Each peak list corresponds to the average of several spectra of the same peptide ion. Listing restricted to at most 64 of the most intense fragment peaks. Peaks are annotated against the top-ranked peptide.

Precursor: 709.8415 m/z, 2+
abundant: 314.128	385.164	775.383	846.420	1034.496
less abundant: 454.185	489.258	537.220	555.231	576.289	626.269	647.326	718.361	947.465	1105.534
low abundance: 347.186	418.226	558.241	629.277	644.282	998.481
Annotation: 314.128 is b3+, 347.186 is y3+, 385.164 is b4+, 418.226 is y4+, 454.185 is b5-H2O+, 489.258 is y5+, 555.231 is b6-H2O+, 576.289 is y6+, 626.269 is b7-H2O+, 644.282 is b7+, 647.326 is y7+, 718.361 is y8+, 775.383 is y9+, 846.420 is y10+, 947.465 is y11+, 1034.496 is y12+, 1105.534 is y13+
Suggested sequence: [Acetyl]-AAEASTAGAASAAEAK [high, 99%]
Mods: acetylation on the N-terminus
Calculated monoisotopic mass: 1417.6685 Da
Share of listed intensity explained: 92%
Bonds covered: 11 of 15
Order not shown by the fragments: A1-E3, E14-K16

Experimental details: Organism(s): Zea mays. Fragmentation technique: CID.